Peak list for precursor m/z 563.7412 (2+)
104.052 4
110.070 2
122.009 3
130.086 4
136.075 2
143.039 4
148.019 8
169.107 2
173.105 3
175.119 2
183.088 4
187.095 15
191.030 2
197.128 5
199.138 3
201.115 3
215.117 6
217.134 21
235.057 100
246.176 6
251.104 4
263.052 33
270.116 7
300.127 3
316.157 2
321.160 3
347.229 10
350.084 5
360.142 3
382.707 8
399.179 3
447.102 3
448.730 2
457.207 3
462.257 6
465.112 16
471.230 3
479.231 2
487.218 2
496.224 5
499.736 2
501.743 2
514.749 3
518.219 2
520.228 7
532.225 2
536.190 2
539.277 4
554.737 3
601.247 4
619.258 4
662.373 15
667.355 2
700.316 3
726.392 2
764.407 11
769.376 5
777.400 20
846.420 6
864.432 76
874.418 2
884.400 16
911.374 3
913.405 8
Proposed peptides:
1. [+26.0157]-SC[+45.9877]SDVTDTVK - fairly confident, 90%
Mods: an acetaldehyde adduct on the N-terminus and methylthio (MMTS) blocking on C2
Theoretical neutral mass: 1125.4682 Da
Backbone bonds with an ion: 5 of 9
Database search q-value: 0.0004
Source protein: Piwi domain-containing protein (HPBE_LOCUS10154, A0A183FQV4)
Organism: Heligmosomoides polygyrus
Order not fixed by the main ion series: S1-C2, V5-T6, T8-K10
What each peak is: [(130.086, "y1-NH3"), (235.057, "a2"), (263.052, "b2"), (347.229, "y3"), (350.084, "b3"), (447.102, "b4-H2O"), (462.257, "y4"), (465.112, "b4"), (554.737, "precursor-H2O++"), (662.373, "y6"), (777.400, "y7"), (846.420, "y8-H2O"), (864.432, "y8")]

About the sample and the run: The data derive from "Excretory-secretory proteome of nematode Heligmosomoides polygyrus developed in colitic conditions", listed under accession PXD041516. The biological source of the sample is Heligmosomoides polygyrus bakeri. Experimental condition: material: excretory-secretory products; time: L4 stage (6 days post infection). Digested with trypsin. MS instrument: LTQ Orbitrap Elite.